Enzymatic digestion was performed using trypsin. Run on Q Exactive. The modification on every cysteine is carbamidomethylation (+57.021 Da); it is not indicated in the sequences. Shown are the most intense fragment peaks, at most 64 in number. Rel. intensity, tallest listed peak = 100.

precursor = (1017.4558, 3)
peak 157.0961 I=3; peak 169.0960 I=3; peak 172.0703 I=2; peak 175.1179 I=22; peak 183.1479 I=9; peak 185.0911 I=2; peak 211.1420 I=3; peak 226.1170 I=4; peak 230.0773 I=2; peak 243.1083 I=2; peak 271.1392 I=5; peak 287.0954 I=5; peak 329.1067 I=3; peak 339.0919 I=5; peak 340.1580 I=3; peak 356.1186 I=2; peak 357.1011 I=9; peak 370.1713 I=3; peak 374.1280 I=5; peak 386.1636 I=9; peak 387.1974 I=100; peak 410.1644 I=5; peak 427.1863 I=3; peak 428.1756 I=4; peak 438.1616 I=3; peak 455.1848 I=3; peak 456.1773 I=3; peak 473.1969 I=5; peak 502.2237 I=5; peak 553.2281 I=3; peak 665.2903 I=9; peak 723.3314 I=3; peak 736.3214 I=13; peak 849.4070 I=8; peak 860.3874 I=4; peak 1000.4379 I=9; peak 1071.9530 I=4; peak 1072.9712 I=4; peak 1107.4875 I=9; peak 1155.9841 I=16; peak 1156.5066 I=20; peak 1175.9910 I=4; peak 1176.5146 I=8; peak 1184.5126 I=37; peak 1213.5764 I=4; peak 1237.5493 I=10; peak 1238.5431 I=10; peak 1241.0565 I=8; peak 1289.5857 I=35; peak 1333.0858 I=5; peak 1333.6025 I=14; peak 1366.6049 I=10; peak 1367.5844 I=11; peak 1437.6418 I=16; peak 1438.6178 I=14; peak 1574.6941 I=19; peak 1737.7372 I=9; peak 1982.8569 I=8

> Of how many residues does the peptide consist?
A total of 27 residues.

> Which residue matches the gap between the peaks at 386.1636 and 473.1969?
It works out to 87.0333, which fits serine (S) (residue mass 87.0320).

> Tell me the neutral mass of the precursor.
In daltons, 3049.346, from (m/z − 1.00728) × 3.

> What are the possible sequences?
1. VGNDSPIGPANQYYHAEMEQLAYDPDR, 99%

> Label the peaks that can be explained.
y1: 175.1179
y3: 387.1974
y4: 502.2237
y5: 665.2903
y6: 736.3214
y7: 849.4070
y10: 1237.5493
y11: 1366.6049
y12: 1437.6418
y13: 1574.6941
y14: 1737.7372
y17++: 1071.9530
y18++: 1107.4875
y20++: 1184.5126
y21++: 1241.0565
y22++: 1289.5857
y23++: 1333.0858
b2: 157.0961
b3: 271.1392
b4: 386.1636
b5: 473.1969
b26++: 1438.6178
y3-NH3: 370.1713
y14-H2O++: 860.3874
y20-NH3++: 1175.9910
b5-H2O: 455.1848
b5-NH3: 456.1773
b6-NH3: 553.2281
b8-NH3: 723.3314
int(PA): 169.0960
int(GN): 172.0703
int(PI-CO): 183.1479
int(SP): 185.0911
int(PI): 211.1420
int(GPA): 226.1170
int(ND): 230.0773
int(NQ): 243.1083
int(GND): 287.0954
int(GPAN): 340.1580
int(GNDS): 374.1280
y10 M+1: 1238.5431

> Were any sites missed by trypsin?
No site was missed.

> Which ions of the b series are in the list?
b2, b3, b4, b5 and b26.

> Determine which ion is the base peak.
Ion: y3. m/z: 387.1974. Corresponds to the last 3 residues (PDR), charge 1+.